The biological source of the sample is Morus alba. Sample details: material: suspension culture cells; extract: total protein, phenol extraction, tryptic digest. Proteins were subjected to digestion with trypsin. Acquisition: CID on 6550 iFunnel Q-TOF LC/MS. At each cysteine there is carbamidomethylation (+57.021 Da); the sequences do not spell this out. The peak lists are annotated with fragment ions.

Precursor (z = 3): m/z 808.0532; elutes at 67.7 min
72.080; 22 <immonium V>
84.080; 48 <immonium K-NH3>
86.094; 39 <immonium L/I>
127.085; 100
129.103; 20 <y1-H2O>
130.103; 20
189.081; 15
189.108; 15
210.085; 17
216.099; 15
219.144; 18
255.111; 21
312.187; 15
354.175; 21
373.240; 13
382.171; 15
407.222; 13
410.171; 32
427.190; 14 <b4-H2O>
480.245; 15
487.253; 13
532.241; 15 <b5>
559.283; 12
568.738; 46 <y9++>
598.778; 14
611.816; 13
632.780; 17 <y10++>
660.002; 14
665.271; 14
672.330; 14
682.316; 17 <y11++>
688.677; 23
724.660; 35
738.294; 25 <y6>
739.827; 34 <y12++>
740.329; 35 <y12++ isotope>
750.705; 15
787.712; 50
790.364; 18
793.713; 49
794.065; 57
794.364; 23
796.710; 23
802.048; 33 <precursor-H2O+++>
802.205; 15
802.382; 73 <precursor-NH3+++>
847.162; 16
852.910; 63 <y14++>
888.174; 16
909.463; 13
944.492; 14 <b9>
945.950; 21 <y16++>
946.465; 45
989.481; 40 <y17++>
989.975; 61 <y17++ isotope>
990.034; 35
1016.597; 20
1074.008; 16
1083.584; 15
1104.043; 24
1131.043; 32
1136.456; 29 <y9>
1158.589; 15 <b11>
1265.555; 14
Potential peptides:
1) ESGK(carb)SSVLLDVKPWDDETDMK, weak, 40%